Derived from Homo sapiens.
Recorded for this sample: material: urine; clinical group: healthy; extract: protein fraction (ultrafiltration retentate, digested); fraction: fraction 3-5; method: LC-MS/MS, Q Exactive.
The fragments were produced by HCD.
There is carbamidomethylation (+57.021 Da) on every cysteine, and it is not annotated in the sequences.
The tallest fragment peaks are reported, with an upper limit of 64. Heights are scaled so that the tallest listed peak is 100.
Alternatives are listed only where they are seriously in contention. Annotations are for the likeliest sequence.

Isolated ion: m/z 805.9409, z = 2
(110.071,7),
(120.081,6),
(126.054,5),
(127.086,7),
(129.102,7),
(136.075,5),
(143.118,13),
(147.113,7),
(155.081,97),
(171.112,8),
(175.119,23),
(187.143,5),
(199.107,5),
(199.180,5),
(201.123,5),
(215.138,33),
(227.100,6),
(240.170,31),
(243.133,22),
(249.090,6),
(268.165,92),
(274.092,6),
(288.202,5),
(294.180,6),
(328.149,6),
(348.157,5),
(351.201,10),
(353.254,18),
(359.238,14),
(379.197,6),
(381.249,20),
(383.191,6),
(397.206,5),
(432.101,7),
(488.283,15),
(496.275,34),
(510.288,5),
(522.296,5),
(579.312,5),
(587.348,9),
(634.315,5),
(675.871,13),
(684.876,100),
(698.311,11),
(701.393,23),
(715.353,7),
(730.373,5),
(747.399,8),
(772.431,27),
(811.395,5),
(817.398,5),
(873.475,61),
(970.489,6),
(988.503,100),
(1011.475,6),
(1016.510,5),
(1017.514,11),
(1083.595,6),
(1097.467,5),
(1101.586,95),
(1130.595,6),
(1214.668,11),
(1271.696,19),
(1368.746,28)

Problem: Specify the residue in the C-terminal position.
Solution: That is arginine (R).

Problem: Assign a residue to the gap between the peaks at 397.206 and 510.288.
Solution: A residue mass of 113.084, that of leucine or isoleucine (L/I), matches the observed gap of 113.082.

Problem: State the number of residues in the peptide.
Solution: Number of residues: 15.

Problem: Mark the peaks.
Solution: 175.119 [y1 +R], 288.202 [y2 +L], 359.238 [y3 +A], 488.283 [y4 +E], 587.348 [y5 +V], 701.393 [y6 +N], 772.431 [y7 +A], 873.475 [y8 +T], 988.503 [y9 +D], 1101.586 [y10 +L], 1214.668 [y11 +I], 1271.696 [y12 +G], 1368.746 [y13 +P], 684.876 [y13^2+], 243.133 [b2 +LE], 397.206 [b4 +PG], 510.288 [b5 +I], 970.489 [y9-H2O], 675.871 [y13-H2O^2+], 379.197 [b4-H2O], 215.138 [a2], 127.086 [internal PG-CO], 143.118 [internal GI-CO], 155.081 [internal PG], 171.112 [internal GI], 199.107 [internal EP-CO], 227.100 [internal EP], 268.165 [internal PGI], 381.249 [internal PGIL], 496.275 [internal PGILD]

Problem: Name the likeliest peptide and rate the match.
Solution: LEPGILDTANVEALR
Reliability: 99%

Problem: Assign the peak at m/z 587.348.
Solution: m/z 587.348 corresponds to y5, i.e. the last 5 residues (VEALR), charge 1+.